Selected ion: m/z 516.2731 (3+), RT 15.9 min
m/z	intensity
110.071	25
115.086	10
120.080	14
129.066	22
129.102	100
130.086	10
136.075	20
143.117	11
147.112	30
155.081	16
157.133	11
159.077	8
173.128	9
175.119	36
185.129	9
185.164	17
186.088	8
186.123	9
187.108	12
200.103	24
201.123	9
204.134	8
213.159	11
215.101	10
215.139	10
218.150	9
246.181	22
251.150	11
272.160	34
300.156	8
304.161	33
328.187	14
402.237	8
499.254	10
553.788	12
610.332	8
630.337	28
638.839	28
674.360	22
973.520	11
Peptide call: AGAAGLTVHPRPDER [0.99]
Monoisotopic mass: 1545.8012 Da; Mass error: -2.4 ppm; Intensity explained: 35%; Backbone bonds with an ion: 7 of 14; Observed mass: 1545.797 Da
Interpreted peaks:
- y1+, 175.119
- internal-GLT, 272.160
- y2+, 304.161
- y11++, 638.839
- immonium H, 110.071
- b3+, 200.103
- b2+, 129.066
- y12++, 674.360
- y9++, 553.788
- y10++, 610.332

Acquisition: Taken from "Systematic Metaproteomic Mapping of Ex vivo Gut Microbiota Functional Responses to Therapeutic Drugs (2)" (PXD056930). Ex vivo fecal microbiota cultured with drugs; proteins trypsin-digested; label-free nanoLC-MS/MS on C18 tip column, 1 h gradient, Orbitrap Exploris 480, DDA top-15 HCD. Experimental condition: organism: human gut metagenome; material: feces (ex vivo cultured gut microbiota). For digestion, trypsin was used. The spectra come from Orbitrap Exploris 480, and fragmentation was by HCD.